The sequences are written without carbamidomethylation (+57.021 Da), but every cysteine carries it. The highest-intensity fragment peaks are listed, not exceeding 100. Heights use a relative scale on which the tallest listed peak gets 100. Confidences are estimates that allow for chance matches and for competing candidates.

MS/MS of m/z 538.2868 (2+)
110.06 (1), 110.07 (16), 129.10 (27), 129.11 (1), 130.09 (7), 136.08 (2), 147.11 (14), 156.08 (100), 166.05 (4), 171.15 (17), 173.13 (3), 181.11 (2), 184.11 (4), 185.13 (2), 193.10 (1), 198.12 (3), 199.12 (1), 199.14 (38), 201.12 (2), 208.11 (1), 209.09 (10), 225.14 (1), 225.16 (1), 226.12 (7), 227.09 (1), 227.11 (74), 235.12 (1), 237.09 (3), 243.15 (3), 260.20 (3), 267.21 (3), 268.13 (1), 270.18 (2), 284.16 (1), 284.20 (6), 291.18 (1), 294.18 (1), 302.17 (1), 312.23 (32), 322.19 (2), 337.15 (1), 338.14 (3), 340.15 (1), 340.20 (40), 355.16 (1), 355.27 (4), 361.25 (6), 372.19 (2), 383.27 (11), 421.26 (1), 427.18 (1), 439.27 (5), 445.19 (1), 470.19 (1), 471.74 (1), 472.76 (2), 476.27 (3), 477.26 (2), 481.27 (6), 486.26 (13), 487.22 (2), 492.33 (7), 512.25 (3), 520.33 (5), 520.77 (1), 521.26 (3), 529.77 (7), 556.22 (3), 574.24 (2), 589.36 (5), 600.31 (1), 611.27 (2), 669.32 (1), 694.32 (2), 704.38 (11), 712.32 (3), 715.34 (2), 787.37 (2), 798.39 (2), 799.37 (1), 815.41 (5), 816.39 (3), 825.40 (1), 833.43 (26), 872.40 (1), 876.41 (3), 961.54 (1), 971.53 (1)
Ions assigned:
y1 +K: 147.11
y2 +I: 260.20
y3 +T: 361.25
y4 +D: 476.27
y5 +I: 589.36
y6 +D: 704.38
y7 +E: 833.43
y8++ +K: 481.27
b2 +NK: 243.15
b3 +E: 372.19
b4 +D: 487.22
b5 +I: 600.31
b6 +D: 715.34
b7 +T: 816.39
y1-H2O: 129.10
y1-NH3: 130.09
y7-H2O: 815.41
y8-NH3++: 472.76
b2-H2O: 225.14
b2-NH3: 226.12
b3-NH3: 355.16
b4-NH3: 470.19
precursor-NH3++: 529.77
Peptide call: NKEDIDTIK 99%
Mass error: +3.1 ppm
Cleavages seen: 8 of 8
Species: Danio rerio
Order not shown by the fragments: none

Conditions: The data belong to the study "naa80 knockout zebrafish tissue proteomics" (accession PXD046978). Material from Danio rerio was analysed. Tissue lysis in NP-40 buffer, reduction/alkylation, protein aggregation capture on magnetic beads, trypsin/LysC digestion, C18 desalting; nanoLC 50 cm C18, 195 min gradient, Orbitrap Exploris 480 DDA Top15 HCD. Digestion enzyme: trypsin. The measurements used Orbitrap Exploris 480 as the mass spectrometer and HCD for fragmentation.